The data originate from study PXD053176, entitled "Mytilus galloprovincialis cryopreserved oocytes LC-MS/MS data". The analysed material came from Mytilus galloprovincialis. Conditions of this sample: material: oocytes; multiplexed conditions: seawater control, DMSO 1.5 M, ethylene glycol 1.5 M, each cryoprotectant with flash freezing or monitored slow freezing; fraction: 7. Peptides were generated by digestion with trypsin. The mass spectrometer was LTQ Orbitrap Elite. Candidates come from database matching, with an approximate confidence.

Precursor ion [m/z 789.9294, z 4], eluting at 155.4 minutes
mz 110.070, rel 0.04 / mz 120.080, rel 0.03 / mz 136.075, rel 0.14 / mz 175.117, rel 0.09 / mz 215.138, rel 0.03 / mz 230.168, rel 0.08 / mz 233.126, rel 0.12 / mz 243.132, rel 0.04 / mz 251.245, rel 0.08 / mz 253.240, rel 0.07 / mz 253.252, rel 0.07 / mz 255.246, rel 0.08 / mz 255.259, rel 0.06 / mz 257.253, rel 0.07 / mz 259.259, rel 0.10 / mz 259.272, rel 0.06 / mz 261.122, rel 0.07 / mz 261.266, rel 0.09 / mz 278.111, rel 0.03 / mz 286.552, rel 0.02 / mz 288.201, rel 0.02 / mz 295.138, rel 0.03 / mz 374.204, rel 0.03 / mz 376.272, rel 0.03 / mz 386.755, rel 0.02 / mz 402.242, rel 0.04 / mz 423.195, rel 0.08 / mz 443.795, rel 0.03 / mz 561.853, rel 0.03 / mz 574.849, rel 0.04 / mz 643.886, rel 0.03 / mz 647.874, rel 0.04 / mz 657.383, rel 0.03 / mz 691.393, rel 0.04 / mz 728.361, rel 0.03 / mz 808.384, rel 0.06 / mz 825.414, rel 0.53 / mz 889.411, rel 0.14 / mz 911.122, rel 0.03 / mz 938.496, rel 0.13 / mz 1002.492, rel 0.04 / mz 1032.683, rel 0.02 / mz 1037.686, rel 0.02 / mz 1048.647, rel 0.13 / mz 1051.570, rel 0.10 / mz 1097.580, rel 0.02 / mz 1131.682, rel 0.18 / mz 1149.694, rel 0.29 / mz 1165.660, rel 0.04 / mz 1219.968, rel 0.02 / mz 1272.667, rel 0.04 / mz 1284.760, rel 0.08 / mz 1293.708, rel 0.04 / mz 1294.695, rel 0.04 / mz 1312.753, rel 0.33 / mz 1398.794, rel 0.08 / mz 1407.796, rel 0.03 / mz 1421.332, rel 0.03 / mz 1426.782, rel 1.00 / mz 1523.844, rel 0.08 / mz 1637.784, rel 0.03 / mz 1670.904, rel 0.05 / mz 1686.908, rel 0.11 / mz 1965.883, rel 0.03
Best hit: (+229.16)-K(+229.16)GQLYTYNPYIEIIIPNM(+15.99)ENIR
Match confidence: confident
Also possible: none
Chemical formula: C139[13C]8H232N32[15N]2O40S
Fragment assignments: 1426.782: b8, 825.414: y7-CH4SO, 1312.753: b7, 1149.694: b6, 1131.682: b6-H2O, 889.411: y7, 136.075: imm(Y), 938.496: y8-CH4SO, 1048.647: b5, 233.126: int(PY-CO), 1686.908: b10, 175.117: y1, 1398.794: a8, 1523.844: b9, 230.168: cleaved tag, 1284.760: a7, 261.122: int(PY), 1293.708: y11-CH4SO, 1002.492: y8, 243.132: int(IE), 647.874: b7-H2O++, 402.242: y3, 215.138: int(IE-CO), 728.361: y6-CH4SO, 278.111: int(YN), 374.204: int(PYI), 288.201: y2, 386.755: b3++, 1097.580: y9-H2O